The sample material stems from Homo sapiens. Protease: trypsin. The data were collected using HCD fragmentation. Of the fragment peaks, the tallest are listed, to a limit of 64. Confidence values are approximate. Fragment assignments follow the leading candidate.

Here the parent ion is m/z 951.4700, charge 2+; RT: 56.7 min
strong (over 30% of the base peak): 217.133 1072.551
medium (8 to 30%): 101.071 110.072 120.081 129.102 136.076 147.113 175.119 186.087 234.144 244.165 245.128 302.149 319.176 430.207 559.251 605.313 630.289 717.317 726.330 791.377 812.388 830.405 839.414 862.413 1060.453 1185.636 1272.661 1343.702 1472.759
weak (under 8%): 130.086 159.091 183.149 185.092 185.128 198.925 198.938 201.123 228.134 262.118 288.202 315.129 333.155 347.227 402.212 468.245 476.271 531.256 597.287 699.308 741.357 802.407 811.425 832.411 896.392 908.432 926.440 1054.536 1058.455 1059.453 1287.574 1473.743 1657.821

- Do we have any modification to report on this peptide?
  Modifications to report: none.

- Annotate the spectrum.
  Imm-Q 101.07, Imm-F 120.08, y1-H2O 129.10, y1-NH3 130.09, y1 147.11, internal LA 185.13, internal GQ 186.09, internal SL 201.12, a2 217.13, y2 234.14, b2 245.13, b3 302.15, internal GQE 315.13, internal FGQ 333.16, y3 347.23, a4 402.21, b4 430.21, internal PLAGE 468.25, y4 476.27, a5 531.26, b5 559.25, internal PLAGEE 597.29, y5 605.31, b6 630.29, b7-H2O 699.31, b7 717.32, y7 791.38, a8 802.41, b8-H2O 812.39, b8 830.41, y8 862.41, y10-H2O 1054.54, y10 1072.55, y11 1185.64, y12 1272.66, y13 1343.70, y16 1657.82

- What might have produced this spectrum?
  PFGQEASLPLAGEEELSK - very likely, 90%